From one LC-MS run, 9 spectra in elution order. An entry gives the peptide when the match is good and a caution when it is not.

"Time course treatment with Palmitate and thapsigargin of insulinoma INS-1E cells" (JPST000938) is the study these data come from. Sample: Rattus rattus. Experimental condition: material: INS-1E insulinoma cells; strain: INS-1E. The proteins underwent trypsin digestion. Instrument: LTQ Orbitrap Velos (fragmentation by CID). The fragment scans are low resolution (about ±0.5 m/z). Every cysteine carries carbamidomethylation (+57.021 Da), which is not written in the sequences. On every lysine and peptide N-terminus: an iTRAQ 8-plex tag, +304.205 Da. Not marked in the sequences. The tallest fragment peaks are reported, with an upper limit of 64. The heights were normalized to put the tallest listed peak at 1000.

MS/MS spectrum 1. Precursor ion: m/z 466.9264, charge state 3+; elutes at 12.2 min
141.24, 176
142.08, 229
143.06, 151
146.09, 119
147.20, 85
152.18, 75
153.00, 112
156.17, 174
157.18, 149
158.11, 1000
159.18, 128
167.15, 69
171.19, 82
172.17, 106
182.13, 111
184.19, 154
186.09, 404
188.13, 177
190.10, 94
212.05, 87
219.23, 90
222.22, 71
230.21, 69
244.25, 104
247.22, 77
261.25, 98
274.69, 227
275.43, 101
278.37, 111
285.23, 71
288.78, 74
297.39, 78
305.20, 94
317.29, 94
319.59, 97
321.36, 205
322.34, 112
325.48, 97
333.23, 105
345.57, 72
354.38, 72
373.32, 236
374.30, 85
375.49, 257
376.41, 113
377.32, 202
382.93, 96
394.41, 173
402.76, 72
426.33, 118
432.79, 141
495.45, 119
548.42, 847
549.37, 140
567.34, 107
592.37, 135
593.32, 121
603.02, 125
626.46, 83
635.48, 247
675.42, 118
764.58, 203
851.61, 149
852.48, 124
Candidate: QDSESPK
Posterior probability: 90%
Could also be: nothing close
Formula: C45[13C]14H99N15[15N]2O21 | Explained intensity: 17% | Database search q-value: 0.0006
Peak identities: b4²⁺ or y4²⁺ 382.93, y5²⁺ or b5²⁺ 426.33, b2 or y2 548.42, y3 or b3 635.48, y4 or b4 764.58, y5 or b5 851.61

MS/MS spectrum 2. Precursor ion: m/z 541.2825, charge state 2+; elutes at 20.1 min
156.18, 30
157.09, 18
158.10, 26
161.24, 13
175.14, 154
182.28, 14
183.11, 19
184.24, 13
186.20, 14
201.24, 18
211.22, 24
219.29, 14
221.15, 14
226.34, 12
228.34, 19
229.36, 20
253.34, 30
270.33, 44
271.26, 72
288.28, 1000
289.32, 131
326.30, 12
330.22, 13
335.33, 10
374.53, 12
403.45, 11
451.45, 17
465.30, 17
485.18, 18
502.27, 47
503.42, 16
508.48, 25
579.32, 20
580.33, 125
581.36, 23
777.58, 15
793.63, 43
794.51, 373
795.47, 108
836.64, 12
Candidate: not identified

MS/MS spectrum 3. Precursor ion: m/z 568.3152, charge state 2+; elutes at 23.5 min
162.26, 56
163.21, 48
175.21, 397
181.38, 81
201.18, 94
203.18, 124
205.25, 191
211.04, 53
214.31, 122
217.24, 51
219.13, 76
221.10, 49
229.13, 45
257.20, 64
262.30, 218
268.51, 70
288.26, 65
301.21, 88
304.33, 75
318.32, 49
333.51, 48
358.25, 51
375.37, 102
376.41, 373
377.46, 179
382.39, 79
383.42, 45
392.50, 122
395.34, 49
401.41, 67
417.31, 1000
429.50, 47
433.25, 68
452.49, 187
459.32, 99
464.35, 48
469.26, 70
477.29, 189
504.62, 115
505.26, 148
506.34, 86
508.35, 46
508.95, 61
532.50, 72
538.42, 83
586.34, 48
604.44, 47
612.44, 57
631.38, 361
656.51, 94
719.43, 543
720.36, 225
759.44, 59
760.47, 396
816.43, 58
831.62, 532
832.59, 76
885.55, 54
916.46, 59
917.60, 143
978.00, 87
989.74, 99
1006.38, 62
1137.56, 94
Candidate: AEVDLER
Posterior probability: 55%
Could also be: AEVDELR 40%
The fragments do not clearly separate these candidates.
Peak identities (best match): y1 175.21, y2 304.33, b1 376.41, y3 417.31, a2 477.29, b2 505.26, b3-H2O 586.34, b3 604.44, y5 631.38, b4 719.43, b4 iso1 720.36, y6 760.47

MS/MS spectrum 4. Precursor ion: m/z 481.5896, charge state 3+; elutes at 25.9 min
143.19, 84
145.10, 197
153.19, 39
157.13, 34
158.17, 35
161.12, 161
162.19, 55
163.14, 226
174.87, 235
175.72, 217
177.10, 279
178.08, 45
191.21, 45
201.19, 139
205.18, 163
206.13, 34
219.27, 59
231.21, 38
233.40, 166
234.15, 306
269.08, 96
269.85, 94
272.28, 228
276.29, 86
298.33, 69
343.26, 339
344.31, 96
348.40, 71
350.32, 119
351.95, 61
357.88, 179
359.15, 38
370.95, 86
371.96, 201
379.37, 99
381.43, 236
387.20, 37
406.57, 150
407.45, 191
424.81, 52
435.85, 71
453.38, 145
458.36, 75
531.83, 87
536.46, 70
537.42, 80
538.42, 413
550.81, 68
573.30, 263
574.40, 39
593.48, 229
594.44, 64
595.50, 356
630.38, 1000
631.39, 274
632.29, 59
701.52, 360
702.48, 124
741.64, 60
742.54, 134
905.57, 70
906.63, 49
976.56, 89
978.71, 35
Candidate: none found

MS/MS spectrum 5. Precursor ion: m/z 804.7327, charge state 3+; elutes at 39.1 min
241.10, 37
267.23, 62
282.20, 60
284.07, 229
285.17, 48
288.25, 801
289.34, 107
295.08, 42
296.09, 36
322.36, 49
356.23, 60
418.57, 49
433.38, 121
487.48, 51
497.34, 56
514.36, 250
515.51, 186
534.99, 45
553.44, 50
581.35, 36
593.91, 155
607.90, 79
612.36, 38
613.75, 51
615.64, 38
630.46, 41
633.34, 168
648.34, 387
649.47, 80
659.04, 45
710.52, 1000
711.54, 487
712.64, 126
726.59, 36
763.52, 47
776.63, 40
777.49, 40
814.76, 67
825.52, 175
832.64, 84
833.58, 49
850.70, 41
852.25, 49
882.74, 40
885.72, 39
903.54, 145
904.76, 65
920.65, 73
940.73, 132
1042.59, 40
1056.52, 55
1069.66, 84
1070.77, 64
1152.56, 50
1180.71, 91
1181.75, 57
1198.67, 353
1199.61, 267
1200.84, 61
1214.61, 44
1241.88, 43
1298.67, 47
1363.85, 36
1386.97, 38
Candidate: unassigned

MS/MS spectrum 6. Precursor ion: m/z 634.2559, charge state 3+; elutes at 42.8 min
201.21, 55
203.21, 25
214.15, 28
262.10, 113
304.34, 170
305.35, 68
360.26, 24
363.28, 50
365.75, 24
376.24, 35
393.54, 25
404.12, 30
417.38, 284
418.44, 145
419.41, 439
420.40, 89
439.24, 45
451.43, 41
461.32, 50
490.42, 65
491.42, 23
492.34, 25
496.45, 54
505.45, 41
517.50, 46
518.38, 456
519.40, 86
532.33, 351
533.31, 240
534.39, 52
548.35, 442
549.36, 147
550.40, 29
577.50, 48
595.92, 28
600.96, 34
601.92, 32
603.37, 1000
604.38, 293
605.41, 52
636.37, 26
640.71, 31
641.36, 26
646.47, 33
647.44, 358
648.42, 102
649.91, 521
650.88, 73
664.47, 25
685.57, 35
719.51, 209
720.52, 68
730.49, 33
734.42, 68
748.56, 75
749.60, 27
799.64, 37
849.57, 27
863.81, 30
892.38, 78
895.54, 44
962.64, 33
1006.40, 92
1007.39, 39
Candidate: unknown

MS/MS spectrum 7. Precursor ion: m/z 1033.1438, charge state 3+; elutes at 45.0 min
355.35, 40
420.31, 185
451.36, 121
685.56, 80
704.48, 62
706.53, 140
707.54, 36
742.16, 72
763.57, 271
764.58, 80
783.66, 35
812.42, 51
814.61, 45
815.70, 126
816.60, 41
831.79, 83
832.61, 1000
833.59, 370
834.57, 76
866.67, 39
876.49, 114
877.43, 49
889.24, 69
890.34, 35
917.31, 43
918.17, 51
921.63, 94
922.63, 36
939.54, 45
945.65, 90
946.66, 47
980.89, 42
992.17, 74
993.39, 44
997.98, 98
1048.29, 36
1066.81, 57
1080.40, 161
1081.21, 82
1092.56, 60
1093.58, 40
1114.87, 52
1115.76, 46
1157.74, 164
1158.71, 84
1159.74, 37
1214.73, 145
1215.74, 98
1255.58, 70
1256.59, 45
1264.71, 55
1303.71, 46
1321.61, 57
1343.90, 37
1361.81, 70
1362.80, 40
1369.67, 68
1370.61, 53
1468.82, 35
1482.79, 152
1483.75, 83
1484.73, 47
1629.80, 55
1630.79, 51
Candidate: none found

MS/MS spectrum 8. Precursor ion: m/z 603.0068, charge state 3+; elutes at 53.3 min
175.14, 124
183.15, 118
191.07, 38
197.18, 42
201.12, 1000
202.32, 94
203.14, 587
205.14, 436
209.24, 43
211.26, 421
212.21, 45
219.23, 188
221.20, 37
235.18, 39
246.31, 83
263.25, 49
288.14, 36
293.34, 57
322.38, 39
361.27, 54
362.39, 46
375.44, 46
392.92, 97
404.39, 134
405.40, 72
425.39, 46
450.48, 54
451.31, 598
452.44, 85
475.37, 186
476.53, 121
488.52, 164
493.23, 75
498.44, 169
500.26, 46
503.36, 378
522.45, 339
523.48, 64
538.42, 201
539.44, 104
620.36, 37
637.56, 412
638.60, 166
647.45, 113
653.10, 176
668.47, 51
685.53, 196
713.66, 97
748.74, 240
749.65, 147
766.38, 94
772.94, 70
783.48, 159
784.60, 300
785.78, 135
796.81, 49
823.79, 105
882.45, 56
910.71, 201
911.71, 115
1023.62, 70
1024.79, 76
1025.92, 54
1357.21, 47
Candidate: no reliable match

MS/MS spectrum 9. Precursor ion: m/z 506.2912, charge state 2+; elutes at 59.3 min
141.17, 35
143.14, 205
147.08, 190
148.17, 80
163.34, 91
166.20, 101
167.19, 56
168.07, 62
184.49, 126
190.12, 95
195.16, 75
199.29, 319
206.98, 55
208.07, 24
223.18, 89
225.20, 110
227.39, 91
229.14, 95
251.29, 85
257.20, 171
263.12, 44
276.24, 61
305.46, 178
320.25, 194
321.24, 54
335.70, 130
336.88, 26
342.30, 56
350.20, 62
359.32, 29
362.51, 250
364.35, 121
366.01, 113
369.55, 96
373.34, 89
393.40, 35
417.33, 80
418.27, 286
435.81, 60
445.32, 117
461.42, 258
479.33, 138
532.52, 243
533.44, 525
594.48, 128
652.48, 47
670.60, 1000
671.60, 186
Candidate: unassigned